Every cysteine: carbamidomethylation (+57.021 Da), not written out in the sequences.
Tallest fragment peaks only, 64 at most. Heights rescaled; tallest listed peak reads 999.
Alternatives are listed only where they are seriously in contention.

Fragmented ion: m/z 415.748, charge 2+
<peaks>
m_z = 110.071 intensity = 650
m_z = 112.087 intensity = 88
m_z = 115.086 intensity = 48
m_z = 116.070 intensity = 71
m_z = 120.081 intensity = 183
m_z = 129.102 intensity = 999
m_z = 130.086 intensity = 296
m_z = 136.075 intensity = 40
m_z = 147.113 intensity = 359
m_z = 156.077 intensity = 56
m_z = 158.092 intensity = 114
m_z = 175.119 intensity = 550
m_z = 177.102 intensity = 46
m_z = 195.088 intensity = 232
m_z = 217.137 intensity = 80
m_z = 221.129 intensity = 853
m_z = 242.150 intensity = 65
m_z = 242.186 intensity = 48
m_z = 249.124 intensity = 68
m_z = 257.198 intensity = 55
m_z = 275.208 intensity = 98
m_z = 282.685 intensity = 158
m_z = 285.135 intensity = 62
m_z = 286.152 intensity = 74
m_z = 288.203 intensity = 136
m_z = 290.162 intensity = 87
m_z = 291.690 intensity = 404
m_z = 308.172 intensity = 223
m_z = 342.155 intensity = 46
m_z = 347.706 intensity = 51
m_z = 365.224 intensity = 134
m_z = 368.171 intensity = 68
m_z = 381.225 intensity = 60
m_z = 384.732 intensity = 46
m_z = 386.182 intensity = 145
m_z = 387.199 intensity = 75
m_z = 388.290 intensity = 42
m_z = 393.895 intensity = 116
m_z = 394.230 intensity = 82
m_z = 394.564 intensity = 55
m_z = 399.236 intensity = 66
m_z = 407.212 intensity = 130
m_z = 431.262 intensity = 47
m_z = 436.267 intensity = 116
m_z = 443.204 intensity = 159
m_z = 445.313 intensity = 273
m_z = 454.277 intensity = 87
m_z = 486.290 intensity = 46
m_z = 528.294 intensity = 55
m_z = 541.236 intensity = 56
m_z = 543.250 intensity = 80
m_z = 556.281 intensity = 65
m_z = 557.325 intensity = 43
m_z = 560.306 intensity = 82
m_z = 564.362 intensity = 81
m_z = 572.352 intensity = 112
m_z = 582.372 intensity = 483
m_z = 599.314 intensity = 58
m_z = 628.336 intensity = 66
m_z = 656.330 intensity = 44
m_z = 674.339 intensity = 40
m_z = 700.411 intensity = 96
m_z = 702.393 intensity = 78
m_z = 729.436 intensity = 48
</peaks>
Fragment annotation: imm H (110.071), imm F (120.081), y1-H2O (129.102), y1-NH3 (130.086), y1 (147.113), internal-HG (195.088), a2 (221.129), internal-IK (242.186), b2 (249.124), y2-H2O (257.198), y2 (275.208), internal-FH (285.135), y5++ (291.690), internal-HGI (308.172), internal-FHG (342.155), y6++ (365.224), b3-H2O (368.171), b3 (386.182), y3 (388.290), internal-HGIK (436.267), b4 (443.204), y4 (445.313), a5 (528.294), b5 (556.281), y5 (582.372), y6 (729.436)
Shortlist:
1) TFHGIKK (high, 99%)
PTMs: none
Elemental formula: C39H63N11O9
Calculated monoisotopic mass: 829.4810 Da
Matched intensity: 65%
Cleavages seen: 6 of 6
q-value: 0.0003
Stretches of unproven order: none

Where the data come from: Digestion was done with trypsin. Instrument: Orbitrap Exploris 480, HCD.